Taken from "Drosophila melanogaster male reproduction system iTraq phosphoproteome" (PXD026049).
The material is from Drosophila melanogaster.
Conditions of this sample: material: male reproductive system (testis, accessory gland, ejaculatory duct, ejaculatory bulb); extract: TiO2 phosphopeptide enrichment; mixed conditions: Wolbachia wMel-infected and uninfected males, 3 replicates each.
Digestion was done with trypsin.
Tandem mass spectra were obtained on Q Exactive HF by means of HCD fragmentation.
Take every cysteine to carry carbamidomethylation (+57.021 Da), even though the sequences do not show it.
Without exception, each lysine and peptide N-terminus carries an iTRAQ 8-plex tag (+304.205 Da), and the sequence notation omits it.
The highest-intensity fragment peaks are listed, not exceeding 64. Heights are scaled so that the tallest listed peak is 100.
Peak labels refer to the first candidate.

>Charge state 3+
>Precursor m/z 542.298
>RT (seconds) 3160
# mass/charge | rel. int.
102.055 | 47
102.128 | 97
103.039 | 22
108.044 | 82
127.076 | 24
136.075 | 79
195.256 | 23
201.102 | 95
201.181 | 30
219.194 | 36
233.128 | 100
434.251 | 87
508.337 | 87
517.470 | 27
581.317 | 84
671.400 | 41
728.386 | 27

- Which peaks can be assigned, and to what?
  y2+ +GK (508.34); y3+ +Y (671.40); b1+ +E (434.25); b2+ +F (581.32); b3+ +F (728.39); immonium E (102.06); immonium Y (136.08)

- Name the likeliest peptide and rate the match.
  EFFEPYGK, probability 0.99

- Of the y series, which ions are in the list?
  y2 and y3.